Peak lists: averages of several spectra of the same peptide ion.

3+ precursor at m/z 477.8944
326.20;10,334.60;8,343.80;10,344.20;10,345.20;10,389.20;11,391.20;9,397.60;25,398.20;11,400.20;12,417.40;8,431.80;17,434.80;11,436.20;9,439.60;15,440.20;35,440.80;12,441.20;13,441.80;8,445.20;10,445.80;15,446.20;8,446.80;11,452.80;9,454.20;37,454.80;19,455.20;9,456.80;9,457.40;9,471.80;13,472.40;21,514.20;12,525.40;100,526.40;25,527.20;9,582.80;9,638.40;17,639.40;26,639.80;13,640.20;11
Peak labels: 525.40 = y4, 638.40 = y5 +I, 457.40 = y7^2 +C[Carbamidomethyl]D, 514.20 = y8^2 +N, 582.80 = y9^2 +H, 639.40 = y10^2 +L, 454.20 = b8^2, 526.40 = y4 13C
Peptide call: GPLHNC[Carbamidomethyl]DIYQSK (99%)
PTMs: carbamidomethylation on C6 | Bond coverage: 6 of 11 | Order not shown by the fragments: G1-P2, C6-D7, Y9-K12

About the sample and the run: The sample under study is from Danio rerio. Fragmentation type: CID. Low-resolution MS/MS; allow 0.5 m/z on fragment masses.